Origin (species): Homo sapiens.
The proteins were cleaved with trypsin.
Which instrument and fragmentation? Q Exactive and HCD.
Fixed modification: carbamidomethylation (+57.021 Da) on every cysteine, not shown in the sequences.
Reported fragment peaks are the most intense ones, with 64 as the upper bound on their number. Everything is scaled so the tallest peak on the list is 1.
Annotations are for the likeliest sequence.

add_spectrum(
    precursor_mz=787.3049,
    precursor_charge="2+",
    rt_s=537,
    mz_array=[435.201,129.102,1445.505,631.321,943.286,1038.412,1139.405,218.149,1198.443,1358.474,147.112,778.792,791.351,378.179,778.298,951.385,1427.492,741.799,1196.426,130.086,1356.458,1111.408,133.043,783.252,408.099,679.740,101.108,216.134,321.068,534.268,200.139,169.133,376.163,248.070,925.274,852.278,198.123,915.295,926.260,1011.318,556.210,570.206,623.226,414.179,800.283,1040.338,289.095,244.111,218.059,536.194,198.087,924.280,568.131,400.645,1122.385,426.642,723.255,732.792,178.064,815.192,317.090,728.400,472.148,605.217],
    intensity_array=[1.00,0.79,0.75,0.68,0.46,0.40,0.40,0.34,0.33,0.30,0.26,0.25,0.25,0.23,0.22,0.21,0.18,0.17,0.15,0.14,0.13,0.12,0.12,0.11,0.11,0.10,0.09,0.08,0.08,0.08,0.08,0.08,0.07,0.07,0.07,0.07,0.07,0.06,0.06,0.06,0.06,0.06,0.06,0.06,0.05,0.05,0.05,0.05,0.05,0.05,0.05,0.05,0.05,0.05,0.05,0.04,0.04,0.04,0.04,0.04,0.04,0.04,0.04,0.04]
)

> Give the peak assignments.
435.201 -> y(4), 129.102 -> y(1)-H2O, 1445.505 -> y(12), 631.321 -> y(6), 943.286 -> b(7), 1038.412 -> y(9), 1139.405 -> b(9), 218.149 -> y(2), 1198.443 -> y(10), 1358.474 -> y(11), 147.112 -> y(1), 778.792 -> prec-NH3++, 791.351 -> y(7), 378.179 -> y(3), 778.298 -> prec-H2O++, 951.385 -> y(8), 1427.492 -> b(12), 1196.426 -> b(10), 130.086 -> y(1)-NH3, 1356.458 -> b(11), 1111.408 -> a(9), 133.043 -> imm. C(cam), 783.252 -> b(6), 408.099 -> int. SCC, 679.740 -> y(11)++, 101.108 -> a(1), 216.134 -> b(2), 321.068 -> int. CC, 534.268 -> y(5), 200.139 -> y(2)-H2O, 376.163 -> b(3), 248.070 -> int. SC, 925.274 -> b(7)-H2O, 198.123 -> b(2)-H2O, 915.295 -> a(7), 926.260 -> b(7)-NH3, 570.206 -> b(9)++, 623.226 -> b(5), 414.179 -> int. CPVG, 1040.338 -> b(8), 289.095 -> int. GCA, 218.059 -> int. GC, 536.194 -> b(4), 568.131 -> int. CCSC, 1122.385 -> b(9)-NH3, 723.255 -> y(12)++, 472.148 -> b(7)++, 605.217 -> b(5)-H2O

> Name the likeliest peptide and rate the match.
KSCCSCCPVGCAK [0.99]

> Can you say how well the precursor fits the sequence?
-1.5 ppm, based on a calculated m/z of 787.3060.

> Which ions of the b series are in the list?
b2, b3, b4, b5, b6, b7, b8, b9, b10, b11 and b12.

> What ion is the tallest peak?
The peak at m/z 435.201 belongs to y(4), i.e. the last 4 residues (GCAK), charge 1+.